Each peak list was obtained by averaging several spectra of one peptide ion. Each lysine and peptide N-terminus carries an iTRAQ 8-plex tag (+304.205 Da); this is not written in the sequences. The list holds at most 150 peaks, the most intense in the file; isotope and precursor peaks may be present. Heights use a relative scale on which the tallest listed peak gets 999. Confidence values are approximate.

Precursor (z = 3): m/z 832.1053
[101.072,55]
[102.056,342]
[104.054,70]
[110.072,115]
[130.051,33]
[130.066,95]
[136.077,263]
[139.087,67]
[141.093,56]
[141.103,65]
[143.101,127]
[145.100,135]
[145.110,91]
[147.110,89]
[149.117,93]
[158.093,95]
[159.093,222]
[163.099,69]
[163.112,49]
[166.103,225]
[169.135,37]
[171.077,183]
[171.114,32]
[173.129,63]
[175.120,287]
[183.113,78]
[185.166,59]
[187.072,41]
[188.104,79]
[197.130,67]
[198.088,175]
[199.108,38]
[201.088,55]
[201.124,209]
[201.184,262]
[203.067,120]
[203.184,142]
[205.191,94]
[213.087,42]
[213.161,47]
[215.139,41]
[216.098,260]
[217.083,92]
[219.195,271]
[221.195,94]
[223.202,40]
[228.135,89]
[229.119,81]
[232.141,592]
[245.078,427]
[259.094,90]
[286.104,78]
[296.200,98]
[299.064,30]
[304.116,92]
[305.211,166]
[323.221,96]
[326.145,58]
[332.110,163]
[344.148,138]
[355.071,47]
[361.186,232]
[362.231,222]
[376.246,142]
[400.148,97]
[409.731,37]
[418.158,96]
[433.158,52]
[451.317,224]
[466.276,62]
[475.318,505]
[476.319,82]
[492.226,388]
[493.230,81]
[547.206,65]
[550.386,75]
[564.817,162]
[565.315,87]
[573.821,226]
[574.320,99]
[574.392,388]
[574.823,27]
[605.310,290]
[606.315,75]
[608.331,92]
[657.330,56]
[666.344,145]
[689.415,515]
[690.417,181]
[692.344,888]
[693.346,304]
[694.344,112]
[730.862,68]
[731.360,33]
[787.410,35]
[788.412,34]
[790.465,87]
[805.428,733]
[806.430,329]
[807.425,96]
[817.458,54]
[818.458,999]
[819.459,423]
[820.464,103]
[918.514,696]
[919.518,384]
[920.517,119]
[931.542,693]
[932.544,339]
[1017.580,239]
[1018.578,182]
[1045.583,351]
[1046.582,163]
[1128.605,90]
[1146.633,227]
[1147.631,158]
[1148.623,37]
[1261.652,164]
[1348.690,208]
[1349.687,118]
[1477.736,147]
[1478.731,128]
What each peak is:
m/z 175.120: y1
m/z 232.141: y2
m/z 361.186: y3
m/z 492.226: y4
m/z 605.310: y5
m/z 692.344: y6
m/z 805.428: y7
m/z 918.514: y8
m/z 1017.580: y9
m/z 573.821: y10^2
m/z 1261.652: y11
m/z 362.231: b1
m/z 475.318: b2
m/z 574.392: b3
m/z 689.415: b4
m/z 818.458: b5
m/z 931.542: b6
m/z 1045.583: b7
m/z 1146.633: b8
m/z 1348.690: b10
m/z 1477.736: b11
m/z 158.093: y1-NH3
m/z 787.410: y7-H2O
m/z 564.817: y10-H2O^2
m/z 790.465: a5
m/z 173.129: internal LS-CO
m/z 183.113: internal LS-H2O
m/z 185.166: internal LV-CO
m/z 187.072: internal EG
m/z 188.104: internal NT-CO
m/z 198.088: internal NT-H2O
m/z 201.124: internal LS
m/z 203.067: internal SD
m/z 213.161: internal LV
m/z 216.098: internal NT
m/z 217.083: internal DE-CO
m/z 228.135: internal IN
m/z 229.119: internal EV
m/z 245.078: internal DE
m/z 286.104: internal TSD-H2O
m/z 304.116: internal TSD
m/z 332.110: internal SDE
m/z 344.148: internal VDE
m/z 418.158: internal NTSD
m/z 433.158: internal TSDE
m/z 102.056: imm(E)
m/z 104.054: imm(M)
m/z 305.211: whole tag
m/z 476.319: b2+i
m/z 493.230: y4+i
m/z 565.315: y10-H2O^2+i
m/z 574.320: y10^2+i
m/z 574.823: y10^2+2i
m/z 606.315: y5+i
m/z 690.417: b4+i
m/z 693.346: y6+i
m/z 694.344: y6+2i
m/z 788.412: y7-H2O+i
m/z 806.430: y7+i
m/z 807.425: y7+2i
m/z 819.459: b5+i
m/z 820.464: b5+2i
m/z 919.518: y8+i
m/z 920.517: y8+2i
m/z 932.544: b6+i
m/z 1018.578: y9+i
m/z 1046.582: b7+i
m/z 1147.631: b8+i
m/z 1148.623: b8+2i
m/z 1349.687: b10+i
m/z 1478.731: b11+i
Top hit: GLVDEINTSDEVILSLMEGR
Confidence in the match: secure, 99%
Mods: only the fixed ones
Molecular formula: C99[13C]7H180N27[15N]O38S
Calculated monoisotopic mass: 2493.2939 Da
Share of listed intensity explained: 77%
Bond coverage: 19 of 19
From protein: Probable protease SohB (sohB, P0AG14)
Protein positions: 289-308

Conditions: Derived from Escherichia coli. Fragmentation was carried out by HCD.